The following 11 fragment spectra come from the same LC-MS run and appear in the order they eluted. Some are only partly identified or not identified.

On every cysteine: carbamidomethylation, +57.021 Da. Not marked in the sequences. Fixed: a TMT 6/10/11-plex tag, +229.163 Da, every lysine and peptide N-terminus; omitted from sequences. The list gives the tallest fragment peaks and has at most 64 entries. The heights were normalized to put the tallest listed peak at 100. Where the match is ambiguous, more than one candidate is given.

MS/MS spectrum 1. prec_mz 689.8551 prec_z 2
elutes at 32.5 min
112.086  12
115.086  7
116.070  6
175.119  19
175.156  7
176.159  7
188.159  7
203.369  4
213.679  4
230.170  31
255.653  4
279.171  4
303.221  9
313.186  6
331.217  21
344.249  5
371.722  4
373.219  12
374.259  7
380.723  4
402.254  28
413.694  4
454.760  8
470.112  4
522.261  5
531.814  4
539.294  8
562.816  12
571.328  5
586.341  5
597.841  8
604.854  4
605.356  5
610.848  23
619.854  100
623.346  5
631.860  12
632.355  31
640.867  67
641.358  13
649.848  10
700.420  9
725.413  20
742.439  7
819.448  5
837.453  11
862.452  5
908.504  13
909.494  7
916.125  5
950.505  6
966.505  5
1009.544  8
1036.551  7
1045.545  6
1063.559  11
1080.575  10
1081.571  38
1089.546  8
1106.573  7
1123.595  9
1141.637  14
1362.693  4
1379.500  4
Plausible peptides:
  TAPSRPS[Phospho]PTR - almost certain, 99%
Matched peaks:
imm R-NH3	112.086
y1	175.119
intact tag	230.170
a1	303.221
b1	331.217
b5++	371.722
y3	373.219
a2	374.259
b2	402.254
b7-H3PO4++	454.760
y5-H3PO4	539.294
b4	586.341
prec-H3PO4++	640.867
b5-NH3	725.413
b5	742.439

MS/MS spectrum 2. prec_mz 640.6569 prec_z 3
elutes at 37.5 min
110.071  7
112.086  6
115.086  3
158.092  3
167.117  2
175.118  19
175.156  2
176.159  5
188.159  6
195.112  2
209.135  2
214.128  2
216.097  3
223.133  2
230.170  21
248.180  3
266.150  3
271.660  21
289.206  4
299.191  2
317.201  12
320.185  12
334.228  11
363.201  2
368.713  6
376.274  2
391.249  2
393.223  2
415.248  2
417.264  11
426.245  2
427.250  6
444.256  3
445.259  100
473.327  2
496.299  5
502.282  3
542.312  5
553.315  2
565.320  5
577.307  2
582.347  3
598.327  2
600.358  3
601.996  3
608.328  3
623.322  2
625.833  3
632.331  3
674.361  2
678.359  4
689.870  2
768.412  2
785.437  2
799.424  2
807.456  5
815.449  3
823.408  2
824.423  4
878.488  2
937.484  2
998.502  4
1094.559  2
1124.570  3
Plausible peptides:
  SQPPPAAESQSS[Phospho]LRR - about even, 50%
  SQPPPAAESQS[Phospho]SLRR - about even, 45%
The peaks do not settle the modification site.
Matched peaks (top candidate):
imm R-NH3	112.086
y1-NH3	158.092
internal-PP-CO	167.117
y1	175.118
internal-PP	195.112
internal-SQ	216.097
intact tag	230.170
internal-PPA	266.150
a1	289.206
b1	317.201
internal-PPPA	363.201
a2	417.264
b2-H2O	427.250
b2	445.259
b3	542.312
y5-H3PO4	600.358
b6	807.456
y7-H3PO4	815.449
b7	878.488
b9	1094.559

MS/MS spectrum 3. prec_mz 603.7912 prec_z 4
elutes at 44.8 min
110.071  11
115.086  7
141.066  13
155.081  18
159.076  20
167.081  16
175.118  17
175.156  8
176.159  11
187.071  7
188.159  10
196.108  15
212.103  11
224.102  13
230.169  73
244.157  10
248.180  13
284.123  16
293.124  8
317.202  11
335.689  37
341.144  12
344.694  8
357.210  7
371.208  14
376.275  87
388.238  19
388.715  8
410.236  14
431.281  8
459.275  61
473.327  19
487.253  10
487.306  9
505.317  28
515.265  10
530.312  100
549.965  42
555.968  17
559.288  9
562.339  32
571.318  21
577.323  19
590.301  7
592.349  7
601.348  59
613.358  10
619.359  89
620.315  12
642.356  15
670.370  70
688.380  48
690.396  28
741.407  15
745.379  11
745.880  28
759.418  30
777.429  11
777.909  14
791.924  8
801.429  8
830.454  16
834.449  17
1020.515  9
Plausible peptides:
  SAAAASAASGS[Phospho]PGPGEGSAGGEK - more likely than not, 80%
  SAAAASAAS[Phospho]GSPGPGEGSAGGEK - less likely, 20%
The peaks do not settle the modification site.
Matched peaks (top candidate):
internal-AS-H2O	141.066
internal-PG	155.081
internal-AS	159.076
internal-GE	187.071
internal-GPG	212.103
intact tag	230.169
y2-H2O++	244.157
internal-PGE	284.123
b1	317.202
internal-GPGE	341.144
y1	376.275
b2	388.238
a3	431.281
b3	459.275
y2-H2O	487.306
y2	505.317
b4	530.312
y10++	559.288
y3	562.339
b5	601.348
y4	619.359
b6-H2O	670.370
b6	688.380
y5	690.396
b7-H2O	741.407
b7	759.418
y6	777.429
b8	830.454
y7	834.449
y9	1020.515

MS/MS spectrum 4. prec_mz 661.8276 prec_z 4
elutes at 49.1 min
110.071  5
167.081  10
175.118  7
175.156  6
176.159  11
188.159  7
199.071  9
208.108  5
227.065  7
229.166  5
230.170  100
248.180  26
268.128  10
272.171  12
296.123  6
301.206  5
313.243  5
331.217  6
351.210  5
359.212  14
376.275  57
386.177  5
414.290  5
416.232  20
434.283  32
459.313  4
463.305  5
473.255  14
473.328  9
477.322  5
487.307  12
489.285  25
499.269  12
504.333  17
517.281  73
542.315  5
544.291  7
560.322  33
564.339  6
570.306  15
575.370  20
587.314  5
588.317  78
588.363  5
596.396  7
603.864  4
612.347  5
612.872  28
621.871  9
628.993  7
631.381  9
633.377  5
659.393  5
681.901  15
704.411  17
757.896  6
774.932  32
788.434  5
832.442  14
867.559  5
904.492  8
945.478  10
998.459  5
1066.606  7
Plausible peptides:
  EGTAPS[Phospho]EN[Deamidated]GETKAEEAQK - highly likely, 90%
Matched peaks:
intact tag	230.170
a1	331.217
b1	359.212
y1	376.275
b2	416.232
internal-TK	459.313
y2-NH3	487.307
a3	489.285
b3-H2O	499.269
y2	504.333
b3	517.281
a4	560.322
b4-H2O	570.306
y3	575.370
b4	588.317
y7++	631.381
internal-ETKA	659.393
y8++	681.901
y4	704.411
y10++	774.932
y11++	832.442
y6	904.492
b8-H3PO4	998.459

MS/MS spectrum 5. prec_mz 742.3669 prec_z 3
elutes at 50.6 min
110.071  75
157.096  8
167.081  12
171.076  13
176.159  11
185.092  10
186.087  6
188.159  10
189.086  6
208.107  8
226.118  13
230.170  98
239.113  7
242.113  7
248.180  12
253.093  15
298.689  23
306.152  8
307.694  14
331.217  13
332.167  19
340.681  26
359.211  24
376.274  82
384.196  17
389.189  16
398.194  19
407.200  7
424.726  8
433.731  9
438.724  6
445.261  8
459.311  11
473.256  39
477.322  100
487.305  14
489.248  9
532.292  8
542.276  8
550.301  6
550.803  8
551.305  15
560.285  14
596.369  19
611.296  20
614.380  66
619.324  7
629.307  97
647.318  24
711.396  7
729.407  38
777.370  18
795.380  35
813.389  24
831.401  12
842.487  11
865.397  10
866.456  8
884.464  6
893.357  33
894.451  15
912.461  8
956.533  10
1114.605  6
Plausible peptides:
  ENSSPS[Phospho]VTSANLDHTK - about even, 40%
  ENSSPSVT[Phospho]SANLDHTK - less likely, 30%
  ENSS[Phospho]PSVTSANLDHTK - less likely, 25%
The peaks do not settle the modification site.
Matched peaks (top candidate):
imm H	110.071
internal-SP-CO	157.096
internal-SP-H2O	167.081
internal-TS-H2O	171.076
internal-SP	185.092
internal-AN	186.087
internal-TS	189.086
intact tag	230.170
internal-HT	239.113
internal-DH	253.093
y3-H2O++	298.689
y3++	307.694
a1	331.217
b1	359.211
y1	376.274
a2	445.261
y2-H2O	459.311
b2	473.256
y2	477.322
a3	532.292
b3-H2O	542.276
b3	560.285
y3-H2O	596.369
y3	614.380
a4	619.324
b4-H2O	629.307
b4	647.318
y4-H2O	711.396
y4	729.407
b6-H3PO4	813.389
y5	842.487
b6-H2O	893.357
b7-H3PO4	912.461
y6	956.533
y8	1114.605

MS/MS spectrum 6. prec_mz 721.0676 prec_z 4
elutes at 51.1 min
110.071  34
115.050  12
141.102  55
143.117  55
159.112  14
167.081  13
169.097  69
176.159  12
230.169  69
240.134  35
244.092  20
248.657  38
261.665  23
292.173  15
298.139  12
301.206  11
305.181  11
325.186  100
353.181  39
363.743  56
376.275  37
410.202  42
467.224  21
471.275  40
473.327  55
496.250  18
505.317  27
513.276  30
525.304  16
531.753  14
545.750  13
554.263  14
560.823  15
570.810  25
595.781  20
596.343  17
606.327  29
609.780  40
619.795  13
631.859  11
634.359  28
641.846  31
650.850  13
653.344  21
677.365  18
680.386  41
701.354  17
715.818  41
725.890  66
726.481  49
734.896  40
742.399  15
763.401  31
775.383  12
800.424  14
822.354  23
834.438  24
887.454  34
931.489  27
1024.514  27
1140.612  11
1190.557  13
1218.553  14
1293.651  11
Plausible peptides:
  ATS[Phospho]PSSSVSGDFDDGHHSVSTPGPSR via the M+1 peak - more likely than not, 70%
  AT[Phospho]SPSSSVSGDFDDGHHSVSTPGPSR via the M+1 peak - less likely, 15%
The peaks do not settle the modification site.
Matched peaks (top candidate):
imm H	110.071
intact tag	230.169
b1	301.206
b3-H3PO4	471.275
y5-NH3	496.250
y5	513.276
y7	701.354
y14-H2O++	715.818
y8	800.424
b22+++	822.354
y9	887.454
y10	1024.514

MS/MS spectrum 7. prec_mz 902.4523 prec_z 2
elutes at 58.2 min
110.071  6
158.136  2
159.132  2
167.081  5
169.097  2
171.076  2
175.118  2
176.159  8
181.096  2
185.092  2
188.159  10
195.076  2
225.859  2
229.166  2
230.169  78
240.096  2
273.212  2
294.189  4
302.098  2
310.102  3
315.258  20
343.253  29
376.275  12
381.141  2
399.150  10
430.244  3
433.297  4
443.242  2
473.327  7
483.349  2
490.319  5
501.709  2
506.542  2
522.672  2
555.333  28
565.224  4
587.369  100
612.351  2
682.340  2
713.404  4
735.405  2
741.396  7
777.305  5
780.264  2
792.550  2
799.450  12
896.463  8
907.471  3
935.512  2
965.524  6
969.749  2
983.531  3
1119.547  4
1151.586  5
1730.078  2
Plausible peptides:
  LPN[Deamidated]GEPS[Phospho]PDPGGK - highly likely, 90%
Matched peaks:
intact tag	230.169
internal-N[Deamidated]GE	302.098
a1	315.258
b1	343.253
y1	376.275
internal-PN[Deamidated]GE	399.150
y2	433.297
y3	490.319
b3	555.333
y4	587.369
b4	612.351
y12-H3PO4++	682.340
a5	713.404
b5	741.396
y6	799.450
b7-H3PO4	907.471
y8-H3PO4	965.524
b9-H3PO4	1119.547
y10-H3PO4	1151.586

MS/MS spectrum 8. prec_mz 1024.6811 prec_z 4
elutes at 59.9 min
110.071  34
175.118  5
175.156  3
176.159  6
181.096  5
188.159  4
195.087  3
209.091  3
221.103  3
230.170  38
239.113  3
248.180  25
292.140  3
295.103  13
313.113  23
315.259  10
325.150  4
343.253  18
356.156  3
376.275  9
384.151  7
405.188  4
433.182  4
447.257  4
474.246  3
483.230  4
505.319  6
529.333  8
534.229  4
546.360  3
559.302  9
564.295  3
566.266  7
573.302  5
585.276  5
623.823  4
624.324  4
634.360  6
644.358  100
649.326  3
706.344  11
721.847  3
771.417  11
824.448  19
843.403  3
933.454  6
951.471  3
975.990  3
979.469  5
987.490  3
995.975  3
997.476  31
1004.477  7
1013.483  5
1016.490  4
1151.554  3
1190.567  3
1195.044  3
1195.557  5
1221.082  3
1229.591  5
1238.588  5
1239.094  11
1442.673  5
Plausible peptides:
  IWDPT[Phospho]PSHT[Phospho]PAGAAT[Phospho]PGRGDTPGHAT[Phospho]PGHGGATSSAR - less likely, 30%
  IWDPT[Phospho]PSHTPAGAAT[Phospho]PGRGDT[Phospho]PGHAT[Phospho]PGHGGATSSAR - less likely, 25%
  IWDPT[Phospho]PSHT[Phospho]PAGAATPGRGDT[Phospho]PGHAT[Phospho]PGHGGATSSAR - less likely, 10%
  IWDPT[Phospho]PS[Phospho]HTPAGAAT[Phospho]PGRGDTPGHAT[Phospho]PGHGGATSSAR - less likely, 5%
The peaks do not settle the modification site.
Matched peaks (top candidate):
imm H	110.071
y1	175.118
internal-GH	195.087
intact tag	230.170
internal-PGH	292.140
a1	315.259
b1	343.253
internal-PGRGD	483.230
b2	529.333
b8-H3PO4++	573.302
b3	644.358
y7	649.326
y8	706.344
y16-H3PO4++	721.847
b5-H3PO4	824.448
y9	843.403
y11-H2O	979.469
y11	997.476
y22-H3PO4++	1013.483
y13-H3PO4	1151.554
y16-H3PO4	1442.673

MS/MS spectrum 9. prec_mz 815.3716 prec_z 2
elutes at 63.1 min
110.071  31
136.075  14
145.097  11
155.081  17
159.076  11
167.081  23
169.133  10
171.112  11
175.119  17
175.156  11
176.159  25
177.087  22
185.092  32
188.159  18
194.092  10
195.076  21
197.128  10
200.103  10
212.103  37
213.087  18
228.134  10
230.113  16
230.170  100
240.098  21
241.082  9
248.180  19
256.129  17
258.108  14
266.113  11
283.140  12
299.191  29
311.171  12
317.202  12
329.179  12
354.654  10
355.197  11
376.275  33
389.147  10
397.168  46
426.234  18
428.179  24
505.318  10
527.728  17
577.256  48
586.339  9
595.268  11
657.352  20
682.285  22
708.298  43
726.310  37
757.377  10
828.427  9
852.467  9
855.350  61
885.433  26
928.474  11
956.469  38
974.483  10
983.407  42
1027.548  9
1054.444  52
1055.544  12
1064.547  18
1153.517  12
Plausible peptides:
  S[Phospho]PTMEQAVQTASA - highly likely, 90%
  SPT[Phospho]MEQAVQTASA - less likely, 5%
The peaks do not settle the modification site.
Matched peaks (top candidate):
y2-H2O	159.076
y2	177.087
y3-H2O	230.113
intact tag	230.170
internal-VQT-H2O	311.171
internal-VQT	329.179
internal-MEQ	389.147
b1	397.168
b3-H2O	577.256
b3	595.268
b4-H2O	708.298
b4	726.310
b5-H3PO4	757.377
b5	855.350
b6-H3PO4	885.433
b7-H3PO4	956.469
b6	983.407
b7	1054.444
b8-H3PO4	1055.544
b8	1153.517

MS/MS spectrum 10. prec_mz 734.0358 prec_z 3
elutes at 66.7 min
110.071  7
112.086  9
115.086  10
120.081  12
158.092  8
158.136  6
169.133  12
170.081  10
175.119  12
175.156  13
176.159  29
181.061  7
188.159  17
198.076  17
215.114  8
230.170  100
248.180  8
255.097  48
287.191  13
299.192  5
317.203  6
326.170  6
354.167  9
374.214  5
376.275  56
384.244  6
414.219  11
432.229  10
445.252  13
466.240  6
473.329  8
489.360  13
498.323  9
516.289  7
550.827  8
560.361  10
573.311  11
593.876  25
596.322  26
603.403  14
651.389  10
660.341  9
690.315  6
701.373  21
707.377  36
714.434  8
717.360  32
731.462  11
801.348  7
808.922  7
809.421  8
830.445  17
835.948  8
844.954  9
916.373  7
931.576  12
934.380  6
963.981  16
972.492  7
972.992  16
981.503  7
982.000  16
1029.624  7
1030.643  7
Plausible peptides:
  SDEEEDRVS[Phospho]LQNLK - about even, 55%
  S[Phospho]DEEEDRVSLQNLK - about even, 45%
The peaks do not settle the modification site.
Matched peaks (top candidate):
imm R-NH3	112.086
intact tag	230.170
b1	317.203
y1	376.275
b2-H2O	414.219
b2	432.229
y2	489.360
y3	603.403
b4	690.315
prec-H3PO4+++	701.373
y4-NH3	714.434
y4	731.462
b5-H2O	801.348
y12-H3PO4++	835.948
b6-H2O	916.373
b6	934.380

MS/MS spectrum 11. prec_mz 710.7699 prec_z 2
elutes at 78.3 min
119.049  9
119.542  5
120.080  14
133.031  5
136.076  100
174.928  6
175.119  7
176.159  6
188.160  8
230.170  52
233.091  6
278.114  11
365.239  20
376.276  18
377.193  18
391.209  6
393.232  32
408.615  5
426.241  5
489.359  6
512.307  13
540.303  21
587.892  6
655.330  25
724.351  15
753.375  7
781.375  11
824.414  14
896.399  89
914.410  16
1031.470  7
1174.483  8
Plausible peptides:
  YFDS[Phospho]GDYNM - more likely than not, 80%
  YFDSGDY[Phospho]NM - less likely, 15%
The peaks do not settle the modification site.
Matched peaks (top candidate):
imm F	120.080
imm Y	136.076
intact tag	230.170
internal-YN	278.114
a1	365.239
b1	393.232
a2	512.307
b2	540.303
b3	655.330
b4-H3PO4	724.351
b5-H3PO4	781.375
b6-H3PO4	896.399

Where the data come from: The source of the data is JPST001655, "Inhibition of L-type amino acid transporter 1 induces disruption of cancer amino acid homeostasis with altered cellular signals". Organism: Homo sapiens. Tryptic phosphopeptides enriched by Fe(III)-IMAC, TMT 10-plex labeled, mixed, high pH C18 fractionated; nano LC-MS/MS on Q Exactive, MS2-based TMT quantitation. Peptides were generated by digestion with trypsin. The peptides were measured on Q Exactive.